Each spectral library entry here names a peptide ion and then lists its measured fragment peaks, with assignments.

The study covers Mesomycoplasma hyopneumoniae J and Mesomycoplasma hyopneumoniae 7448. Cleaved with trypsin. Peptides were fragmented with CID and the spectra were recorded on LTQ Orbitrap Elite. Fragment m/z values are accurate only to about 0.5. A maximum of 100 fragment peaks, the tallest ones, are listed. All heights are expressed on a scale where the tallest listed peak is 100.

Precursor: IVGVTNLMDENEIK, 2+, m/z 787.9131
270.14;4
341.25;5 a4
503.27;4
567.29;7
598.51;4
632.36;6 y5
646.69;4
656.23;4
657.59;9
659.58;4
661.47;4
670.58;6
672.53;5
674.86;4
675.88;4
679.68;7
680.43;5 b7-NH3
681.80;7
697.50;6 b7
703.55;6
713.63;5
720.60;8
722.65;5
724.73;7
726.34;4
727.62;9
729.39;100 y6-H2O
730.48;26 y6-H2O+i
731.46;8
740.98;6
743.63;5
747.42;15 y6
749.08;5
749.90;4
750.82;4
755.08;4
759.48;5
763.27;5
764.79;4
765.66;10
768.22;6
769.32;9
770.15;10
771.93;7
773.08;6
774.54;15
777.09;5
779.09;16 prec-H2O(2+)
807.28;5
811.33;4
821.90;4
828.32;4
832.53;4
834.04;5
835.66;5
841.42;4
846.21;9
853.44;4
854.53;7
861.60;5
862.83;6
865.50;4
867.24;4
869.41;5
876.41;14
877.70;4
878.51;28 y7
881.03;13
887.01;11
889.70;9
896.04;8
898.74;5
905.30;9
906.33;4
912.66;9
914.18;8
914.94;4
916.79;4
918.93;25
920.37;6
924.02;6
929.21;6
931.69;4
937.98;5
946.80;6
950.10;4
951.22;4
957.09;7
961.29;5
967.23;5
972.04;10
991.57;9 y8
1005.70;8
1006.83;8
1007.66;4
1014.72;5
1105.64;10 y9
1206.55;39 y10
1362.82;15 y12
1428.78;5 b13
Assignment confidence: 99%

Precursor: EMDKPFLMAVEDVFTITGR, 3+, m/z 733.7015
437.22;13
446.46;8
447.24;10
515.23;10
534.72;10
547.37;10 y5
558.40;9
565.72;10
581.75;11
593.38;15
599.41;10
618.57;19
619.50;10
620.98;13
625.45;10
631.90;16
633.38;17
634.76;12
645.31;14
646.47;20 b11(2+)
649.45;16
653.48;15
661.82;13
664.70;16
671.39;13
672.78;8
673.46;39
675.17;17
676.32;15
677.58;14
679.75;16
687.33;15
688.13;12
689.31;19
690.37;21
694.35;22 y6
695.22;11 y6+i
697.21;14
698.38;24
701.35;8
703.29;12
704.16;25
705.41;18
706.66;18
713.21;20
715.28;100
716.29;41
724.30;14
749.67;9
754.92;19
758.35;9
763.99;13
768.59;9
770.41;14
771.52;10
772.98;21
781.68;12
782.96;11
786.68;24
790.73;28
792.57;12
793.44;14 y7
799.97;15 y14(2+)
801.76;10
803.58;9
807.49;21
809.76;21
814.05;10
815.78;10
818.60;13
822.42;15
827.33;18
831.09;18
834.27;26
835.00;10
839.81;8
842.07;17
843.05;10
847.77;25
849.88;27
861.66;10
863.63;8
864.85;9
869.94;9
870.69;15
877.62;36 b15(2+)
880.37;12
887.75;13
910.35;15
924.92;9
928.32;9
944.60;12
966.08;15
973.19;11
984.80;9
993.68;19
1003.78;10
1037.62;9 y9
1070.79;16
1088.47;9
Assignment confidence: 99%